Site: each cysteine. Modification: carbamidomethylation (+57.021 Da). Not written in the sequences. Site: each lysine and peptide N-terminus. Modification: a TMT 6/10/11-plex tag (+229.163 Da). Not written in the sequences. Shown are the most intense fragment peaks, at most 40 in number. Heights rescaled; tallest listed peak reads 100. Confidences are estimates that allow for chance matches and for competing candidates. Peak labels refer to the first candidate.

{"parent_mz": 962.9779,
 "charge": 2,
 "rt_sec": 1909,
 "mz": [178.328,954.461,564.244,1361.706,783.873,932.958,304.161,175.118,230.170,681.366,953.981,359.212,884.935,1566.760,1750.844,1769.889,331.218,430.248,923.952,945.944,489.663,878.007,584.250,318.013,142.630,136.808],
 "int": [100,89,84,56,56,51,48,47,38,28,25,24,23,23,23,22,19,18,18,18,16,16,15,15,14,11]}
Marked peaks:
y1: 175.118
y2: 304.161
y4: 564.244
y11: 1566.760
y11^2: 783.873
b1: 359.212
b2: 430.248
b8: 1361.706
b8^2: 681.366
b11: 1750.844
a1: 331.218
p-H2O^2: 953.981
p-NH3^2: 954.461
cleaved tag: 230.170
Shortlist: {"EAMAQKEDMEER": 0.90}
Modified residues: only the fixed ones
Calculated monoisotopic mass: 1923.9436 Da
Cleavages seen: 5 of 11
Measured neutral mass: 1923.941 Da
Order taken from the database: M3-D8, M9-E10

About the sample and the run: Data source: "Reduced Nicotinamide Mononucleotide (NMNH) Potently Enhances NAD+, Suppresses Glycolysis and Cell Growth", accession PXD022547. The sample under study is from Homo sapiens. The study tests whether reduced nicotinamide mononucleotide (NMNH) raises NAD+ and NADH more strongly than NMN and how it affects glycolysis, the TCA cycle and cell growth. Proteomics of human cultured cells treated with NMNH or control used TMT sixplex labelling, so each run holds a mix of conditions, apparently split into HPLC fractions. Proteins were digested with trypsin. The instrument was Orbitrap Fusion Lumos, and the fragmentation method was HCD.